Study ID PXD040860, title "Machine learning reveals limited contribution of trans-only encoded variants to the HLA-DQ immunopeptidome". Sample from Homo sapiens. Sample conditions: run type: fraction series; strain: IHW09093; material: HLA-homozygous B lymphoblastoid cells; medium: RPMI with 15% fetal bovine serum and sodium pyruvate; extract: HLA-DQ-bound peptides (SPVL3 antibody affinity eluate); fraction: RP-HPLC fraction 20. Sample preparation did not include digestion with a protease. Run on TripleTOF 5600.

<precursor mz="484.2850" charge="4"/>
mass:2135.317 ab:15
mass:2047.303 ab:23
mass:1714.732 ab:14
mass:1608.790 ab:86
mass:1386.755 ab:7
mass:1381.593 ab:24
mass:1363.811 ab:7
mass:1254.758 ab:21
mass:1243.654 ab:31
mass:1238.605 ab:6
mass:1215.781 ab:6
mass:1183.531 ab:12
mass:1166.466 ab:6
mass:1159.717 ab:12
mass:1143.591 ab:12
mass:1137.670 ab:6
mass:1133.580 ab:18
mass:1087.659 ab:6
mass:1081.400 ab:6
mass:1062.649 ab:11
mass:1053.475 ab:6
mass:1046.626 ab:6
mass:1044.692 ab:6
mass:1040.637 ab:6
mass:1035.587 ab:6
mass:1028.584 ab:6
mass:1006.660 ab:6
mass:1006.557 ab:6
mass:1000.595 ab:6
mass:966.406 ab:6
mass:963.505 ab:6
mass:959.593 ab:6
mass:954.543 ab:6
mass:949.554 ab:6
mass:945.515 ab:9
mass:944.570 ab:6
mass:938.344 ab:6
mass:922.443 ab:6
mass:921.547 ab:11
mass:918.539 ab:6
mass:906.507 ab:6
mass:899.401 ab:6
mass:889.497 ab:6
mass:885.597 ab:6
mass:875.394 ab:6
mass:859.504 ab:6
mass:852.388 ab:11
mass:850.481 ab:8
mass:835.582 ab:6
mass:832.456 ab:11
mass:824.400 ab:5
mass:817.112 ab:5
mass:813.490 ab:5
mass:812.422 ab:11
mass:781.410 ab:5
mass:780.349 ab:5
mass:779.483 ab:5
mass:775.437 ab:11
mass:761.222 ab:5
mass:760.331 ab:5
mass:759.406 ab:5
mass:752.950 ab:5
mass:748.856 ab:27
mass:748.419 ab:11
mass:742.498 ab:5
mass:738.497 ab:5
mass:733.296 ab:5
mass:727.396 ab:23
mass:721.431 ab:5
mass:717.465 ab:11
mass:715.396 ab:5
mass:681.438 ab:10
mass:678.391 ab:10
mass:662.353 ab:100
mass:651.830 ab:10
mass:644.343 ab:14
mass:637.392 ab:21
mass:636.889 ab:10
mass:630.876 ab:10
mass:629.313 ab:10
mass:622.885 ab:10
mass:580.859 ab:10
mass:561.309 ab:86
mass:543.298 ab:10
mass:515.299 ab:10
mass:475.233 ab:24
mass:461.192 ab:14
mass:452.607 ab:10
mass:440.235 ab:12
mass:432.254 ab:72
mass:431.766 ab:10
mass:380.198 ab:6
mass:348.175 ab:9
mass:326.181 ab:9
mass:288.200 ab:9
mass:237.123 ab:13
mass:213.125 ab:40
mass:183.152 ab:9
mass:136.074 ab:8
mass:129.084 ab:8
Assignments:
y2 +LR	288.200
y4 +GS	432.254
y5 +E	561.309
y6 +T	662.353
y7 +I	775.437
b10	1159.717
b11(2+) +I	636.889
y5-18	543.298
y6-18	644.343
y12-18	1363.811
b9-18	1040.637
b11-18	1254.758
b12-18(2+)	678.391
a2	183.152
internal PVSRIK	681.438
imm(Y)	136.074
ID: LPVSRIKTYTITEGSLR
Assignment confidence: fairly confident, 90%
Share of listed intensity explained: 31%; Bond coverage: 5 of 16; Order not shown by the fragments: L1-T10, G14-S15, L16-R17